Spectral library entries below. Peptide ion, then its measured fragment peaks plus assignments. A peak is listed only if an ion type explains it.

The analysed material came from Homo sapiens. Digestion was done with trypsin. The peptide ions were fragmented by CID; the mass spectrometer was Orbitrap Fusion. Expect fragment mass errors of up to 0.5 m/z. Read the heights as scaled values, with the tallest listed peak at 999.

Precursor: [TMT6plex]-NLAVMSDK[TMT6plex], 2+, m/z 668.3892
344.1 <239> [b1];
376.3 <999> [y1];
377.1 <65> [y1 isotope];
429.2 <141> [a2];
457.2 <323> [b2];
528.2 <604> [b3];
578.2 <277> [y3];
599.4 <70> [a4];
627.3 <405> [b4];
659.6 <832> [parent-H2O(2+)];
709.3 <504> [y4];
710.4 <67> [y4 isotope];
758.3 <328> [b5];
759.1 <59> [b5 isotope];
808.4 <425> [y5];
879.4 <494> [y6];
943.4 <60> [b7-NH3];
960.5 <856> [b7];
961.3 <110> [b7 isotope];
992.5 <191> [y7]
Confidence in the match: 0.99

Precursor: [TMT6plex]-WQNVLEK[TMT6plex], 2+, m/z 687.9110
376.3 <596> [y1];
388.3 <117> [a1];
416.3 <290> [b1];
505.4 <372> [y2];
544.3 <339> [b2];
618.5 <656> [y3];
658.3 <343> [b3];
679.1 <999> [parent-H2O(2+)];
717.4 <294> [y4];
757.3 <490> [b4];
831.5 <341> [y5];
832.6 <136> [y5 isotope];
870.4 <355> [b5];
941.5 <124> [y6-H2O];
942.5 <236> [y6-NH3];
959.6 <411> [y6];
999.5 <356> [b6]
Confidence in the match: 0.99